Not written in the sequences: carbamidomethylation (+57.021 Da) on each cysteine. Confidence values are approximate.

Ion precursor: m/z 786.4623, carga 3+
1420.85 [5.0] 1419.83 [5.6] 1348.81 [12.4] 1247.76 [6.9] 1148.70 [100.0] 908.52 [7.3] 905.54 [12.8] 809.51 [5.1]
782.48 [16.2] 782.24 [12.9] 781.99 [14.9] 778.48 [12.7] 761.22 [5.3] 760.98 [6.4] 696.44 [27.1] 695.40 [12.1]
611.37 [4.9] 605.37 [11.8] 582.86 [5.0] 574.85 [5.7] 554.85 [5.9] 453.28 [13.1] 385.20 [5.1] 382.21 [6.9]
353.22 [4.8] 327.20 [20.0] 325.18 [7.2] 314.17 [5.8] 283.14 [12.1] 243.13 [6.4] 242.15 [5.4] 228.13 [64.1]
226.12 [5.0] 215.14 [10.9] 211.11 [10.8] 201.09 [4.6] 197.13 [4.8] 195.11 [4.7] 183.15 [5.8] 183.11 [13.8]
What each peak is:
696.44 y(6)
809.51 y(7)
1148.70 y(10)
574.85 y(10)^2+
1247.76 y(11)
1348.81 y(12)
228.13 b(2)
327.20 b(3)
1419.83 b(14)
211.11 b(2)-17
197.13 internal VP
201.09 internal AE
215.14 internal EL-28
226.12 internal PQ
242.15 internal VAA
243.13 internal EL
314.17 internal AEL
325.18 internal PQV
385.20 internal AAEL
453.28 internal PQVK
First choice: LNVAAELVQATVPLELPQVKPK
Probability: 90%
Formula: C108H185N27O31 | Theoretical neutral mass: 2356.3730 Da | Error: -3.4 ppm | Explained intensity: 64% | Bond coverage: 8 of 21 | Precursor neutral mass: 2356.365 Da

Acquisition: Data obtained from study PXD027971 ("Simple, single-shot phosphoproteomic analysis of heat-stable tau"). The study's record names Macaca mulatta and Rattus norvegicus. The sample: material: dorsolateral prefrontal cortex; time: 7 years of age; age group: young; extract: heat-stable fraction, total lysate (unenriched). The protease used was trypsin. The peptides were measured on Q Exactive.